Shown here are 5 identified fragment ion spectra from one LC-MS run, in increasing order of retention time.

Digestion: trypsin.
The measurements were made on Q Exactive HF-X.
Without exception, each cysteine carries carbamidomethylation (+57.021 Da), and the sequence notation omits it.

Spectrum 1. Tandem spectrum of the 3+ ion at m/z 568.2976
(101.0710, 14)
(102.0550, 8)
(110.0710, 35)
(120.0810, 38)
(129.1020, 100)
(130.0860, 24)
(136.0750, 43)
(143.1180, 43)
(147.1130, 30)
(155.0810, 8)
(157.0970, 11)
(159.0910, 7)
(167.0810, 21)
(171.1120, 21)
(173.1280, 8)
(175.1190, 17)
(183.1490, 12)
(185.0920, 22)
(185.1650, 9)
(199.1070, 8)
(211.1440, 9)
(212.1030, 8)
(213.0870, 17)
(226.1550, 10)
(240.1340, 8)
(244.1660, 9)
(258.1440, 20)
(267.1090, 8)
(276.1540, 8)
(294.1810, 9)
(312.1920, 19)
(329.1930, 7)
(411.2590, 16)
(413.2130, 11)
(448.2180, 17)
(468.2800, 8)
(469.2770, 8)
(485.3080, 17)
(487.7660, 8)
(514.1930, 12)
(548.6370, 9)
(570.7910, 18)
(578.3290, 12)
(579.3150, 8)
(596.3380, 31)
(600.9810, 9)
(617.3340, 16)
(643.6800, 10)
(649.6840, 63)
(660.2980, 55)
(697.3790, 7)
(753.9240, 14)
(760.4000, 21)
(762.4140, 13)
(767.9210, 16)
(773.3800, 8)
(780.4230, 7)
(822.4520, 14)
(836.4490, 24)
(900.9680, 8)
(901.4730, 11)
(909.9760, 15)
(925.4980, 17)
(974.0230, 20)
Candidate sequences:
1) AVPKGSVQYLPDWDK 0.90
Modified residues: none
Formula: C79H119N19O23
Precursor mass error: -1.0 ppm
Fragment ions: 147.1130: y1; 448.2180: y3; 660.2980: y5; 773.3800: y6; 171.1120: b2; 129.1020: y1-H2O; 130.0860: y1-NH3; 143.1180: a2; 469.2770: int(PKGSV); 514.1930: int(PDWD); 101.0710: imm(Q); 136.0750: imm(Y); 159.0910: imm(W)

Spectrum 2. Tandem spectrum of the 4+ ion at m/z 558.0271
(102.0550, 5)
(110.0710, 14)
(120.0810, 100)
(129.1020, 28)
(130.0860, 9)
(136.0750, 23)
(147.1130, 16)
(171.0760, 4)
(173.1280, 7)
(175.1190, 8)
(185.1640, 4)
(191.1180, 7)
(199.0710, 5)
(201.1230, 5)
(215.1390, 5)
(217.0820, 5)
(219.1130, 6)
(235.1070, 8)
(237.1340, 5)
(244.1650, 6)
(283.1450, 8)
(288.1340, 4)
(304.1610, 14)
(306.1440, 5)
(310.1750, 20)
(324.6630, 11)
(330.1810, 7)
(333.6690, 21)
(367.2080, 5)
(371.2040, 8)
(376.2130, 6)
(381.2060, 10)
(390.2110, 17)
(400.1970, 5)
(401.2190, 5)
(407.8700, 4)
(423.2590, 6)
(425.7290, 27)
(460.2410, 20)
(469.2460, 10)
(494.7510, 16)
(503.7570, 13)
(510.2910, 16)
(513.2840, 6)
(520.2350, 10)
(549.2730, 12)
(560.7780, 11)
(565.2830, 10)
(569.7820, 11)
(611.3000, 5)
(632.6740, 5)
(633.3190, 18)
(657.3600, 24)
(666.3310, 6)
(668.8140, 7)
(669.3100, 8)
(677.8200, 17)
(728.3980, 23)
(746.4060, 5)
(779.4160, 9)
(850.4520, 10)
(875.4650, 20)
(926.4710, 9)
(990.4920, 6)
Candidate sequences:
1) RVDGHTLASSNTDFAFSLYK 0.99
Modified residues: none
Formula: C99H149N27O32
Precursor mass error: -3.1 ppm
Fragment ions: 147.1130: y1; 310.1750: y2; 423.2590: y3; 510.2910: y4; 657.3600: y5; 728.3980: y6; 875.4650: y7; 990.4920: y8; 371.2040: b3; 565.2830: b5; 283.1450: b5(2+); 666.3310: b6; 333.6690: b6(2+); 779.4160: b7; 390.2110: b7(2+); 850.4520: b8; 425.7290: b8(2+); 469.2460: b9(2+); 569.7820: b11(2+); 677.8200: b13(2+); 129.1020: y1-H2O; 130.0860: y1-NH3; 120.0810: b2-NH3(2+); 324.6630: b6-H2O(2+); 381.2060: b7-H2O(2+); 460.2410: b9-H2O(2+); 503.7570: b10-H2O(2+); 560.7780: b11-H2O(2+); 611.3000: b12-H2O(2+); 668.8140: b13-H2O(2+); 669.3100: b13-NH3(2+); 173.1280: int(SL-CO); 191.1180: int(FA-CO); 199.0710: int(TD-H2O); 201.1230: int(SL); 215.1390: int(TL); 217.0820: int(TD); 219.1130: int(FA); 235.1070: int(FS); 288.1340: int(AFS-H2O); 306.1440: int(AFS); 110.0710: imm(H); 136.0750: imm(Y)

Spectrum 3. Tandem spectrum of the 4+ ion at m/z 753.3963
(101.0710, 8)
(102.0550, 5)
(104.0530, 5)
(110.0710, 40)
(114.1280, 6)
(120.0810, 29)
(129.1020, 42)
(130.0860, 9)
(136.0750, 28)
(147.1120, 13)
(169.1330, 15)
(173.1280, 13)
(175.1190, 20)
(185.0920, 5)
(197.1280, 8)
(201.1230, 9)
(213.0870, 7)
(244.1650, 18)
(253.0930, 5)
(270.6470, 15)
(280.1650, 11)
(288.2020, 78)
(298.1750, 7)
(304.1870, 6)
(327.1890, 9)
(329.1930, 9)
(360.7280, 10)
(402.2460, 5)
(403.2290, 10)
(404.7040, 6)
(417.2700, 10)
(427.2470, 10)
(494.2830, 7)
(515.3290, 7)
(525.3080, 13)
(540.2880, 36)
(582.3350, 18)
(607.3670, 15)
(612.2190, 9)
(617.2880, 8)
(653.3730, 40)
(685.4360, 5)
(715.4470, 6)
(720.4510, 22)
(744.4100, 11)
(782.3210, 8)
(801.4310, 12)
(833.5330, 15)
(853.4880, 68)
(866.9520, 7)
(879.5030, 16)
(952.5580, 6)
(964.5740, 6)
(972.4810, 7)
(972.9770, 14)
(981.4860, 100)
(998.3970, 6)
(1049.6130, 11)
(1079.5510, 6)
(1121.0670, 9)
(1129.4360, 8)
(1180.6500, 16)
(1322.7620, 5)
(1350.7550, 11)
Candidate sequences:
1) TRHVIIIMTDGLHNMGGDPVTVIHDIR 0.99
Modified residues: none
Formula: C130H216N40O38S2
Precursor mass error: -2.6 ppm
Fragment ions: 175.1190: y1; 288.2020: y2; 403.2290: y3; 540.2880: y4; 270.6470: y4(2+); 653.3730: y5; 327.1890: y5(2+); 853.4880: y7; 427.2470: y7(2+); 952.5580: y8; 1049.6130: y9; 525.3080: y9(2+); 494.2830: b4; 607.3670: b5; 304.1870: b5(2+); 720.4510: b6; 360.7280: b6(2+); 833.5330: b7; 417.2700: b7(2+); 964.5740: b8; 1180.6500: b10; 1350.7550: b12; 744.4100: b13(2+); 801.4310: b14(2+); 866.9520: b15(2+); 981.4860: b18(2+); 1079.5510: b20(2+); 972.4810: b18-H2O(2+); 972.9770: b18-NH3(2+); 1121.0670: b21-H2O(2+); 1322.7620: a12; 169.1330: int(PV-CO); 173.1280: int(VT-CO); 185.0920: int(DP-CO); 197.1280: int(PV); 201.1230: int(VT); 213.0870: int(DP); 253.0930: int(HD); 280.1650: int(PVT-H2O); 298.1750: int(PVT); 104.0530: imm(M); 110.0710: imm(H)

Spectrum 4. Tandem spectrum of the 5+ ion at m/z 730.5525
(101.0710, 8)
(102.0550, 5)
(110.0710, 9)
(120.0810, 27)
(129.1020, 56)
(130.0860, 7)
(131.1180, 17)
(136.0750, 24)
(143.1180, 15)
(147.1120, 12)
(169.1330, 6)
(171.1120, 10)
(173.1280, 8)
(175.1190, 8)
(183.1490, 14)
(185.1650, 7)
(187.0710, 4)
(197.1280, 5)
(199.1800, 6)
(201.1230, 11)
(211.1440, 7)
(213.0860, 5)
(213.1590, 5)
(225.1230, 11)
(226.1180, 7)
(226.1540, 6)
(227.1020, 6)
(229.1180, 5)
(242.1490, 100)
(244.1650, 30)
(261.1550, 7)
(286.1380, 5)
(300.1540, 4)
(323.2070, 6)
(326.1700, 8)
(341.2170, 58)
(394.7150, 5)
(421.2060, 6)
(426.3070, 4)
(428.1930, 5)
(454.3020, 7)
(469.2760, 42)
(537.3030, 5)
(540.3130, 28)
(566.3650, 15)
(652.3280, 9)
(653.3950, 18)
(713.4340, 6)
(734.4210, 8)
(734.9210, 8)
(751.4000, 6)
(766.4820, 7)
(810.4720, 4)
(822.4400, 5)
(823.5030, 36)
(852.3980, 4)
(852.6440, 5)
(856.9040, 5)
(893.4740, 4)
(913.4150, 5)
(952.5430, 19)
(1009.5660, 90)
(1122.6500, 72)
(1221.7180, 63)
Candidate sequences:
1) AVDPTCKPSPCDCCPPPELPGGPSVFIFPPKPK 0.85
2) another sequence or form 0.15
Modified residues: only the fixed ones
Formula: C163H250N40O47S4
Precursor mass error: -0.6 ppm
Fragment ions: 147.1120: y1; 244.1650: y2; 566.3650: y5; 713.4340: y6; 734.4210: y14(2+); 952.5430: y18(2+); 171.1120: b2; 286.1380: b3; 129.1020: y1-H2O; 130.0860: y1-NH3; 226.1540: y2-H2O; 852.3980: b8-NH3; 143.1180: a2; 102.0550: imm(E); 120.0810: imm(F); 734.9210: y14(2+)+i

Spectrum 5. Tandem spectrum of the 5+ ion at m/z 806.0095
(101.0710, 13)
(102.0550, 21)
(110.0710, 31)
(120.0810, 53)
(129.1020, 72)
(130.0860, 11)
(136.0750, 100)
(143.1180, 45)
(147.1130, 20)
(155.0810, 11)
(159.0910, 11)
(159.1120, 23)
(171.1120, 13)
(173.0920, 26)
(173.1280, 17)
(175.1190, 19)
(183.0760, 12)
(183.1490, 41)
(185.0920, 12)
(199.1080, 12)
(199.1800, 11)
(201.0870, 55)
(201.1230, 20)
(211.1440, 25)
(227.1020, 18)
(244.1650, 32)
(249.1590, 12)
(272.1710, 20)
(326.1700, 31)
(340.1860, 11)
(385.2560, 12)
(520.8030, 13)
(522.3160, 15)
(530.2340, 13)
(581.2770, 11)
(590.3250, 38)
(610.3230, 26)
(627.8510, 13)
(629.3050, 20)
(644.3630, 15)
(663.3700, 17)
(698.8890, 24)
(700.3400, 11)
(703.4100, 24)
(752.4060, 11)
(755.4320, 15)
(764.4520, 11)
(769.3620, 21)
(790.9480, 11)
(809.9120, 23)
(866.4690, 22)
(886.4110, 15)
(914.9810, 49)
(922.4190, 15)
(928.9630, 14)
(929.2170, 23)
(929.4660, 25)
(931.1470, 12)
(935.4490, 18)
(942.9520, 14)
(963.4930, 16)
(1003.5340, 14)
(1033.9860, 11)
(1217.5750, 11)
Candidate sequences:
1) EALPSWLHWDPQSHTLEGLPLDTDKGVHYISVSAAR 0.90
Modified residues: none
Formula: C182H273N49O55
Precursor mass error: +1.0 ppm
Fragment ions: 175.1190: y1; 590.3250: y6; 703.4100: y7; 866.4690: y8; 1003.5340: y9; 644.3630: y12(2+); 752.4060: y14(2+); 809.9120: y15(2+); 914.9810: y17(2+); 610.3230: y17(3+); 931.1470: y26(3+); 201.0870: b2; 183.0760: b2-H2O; 1217.5750: b10-H2O; 1033.9860: b18-H2O(2+); 102.0550: a1; 173.0920: a2; 326.1700: int(PLD); 101.0710: imm(Q); 110.0710: imm(H); 136.0750: imm(Y); 159.0910: imm(W)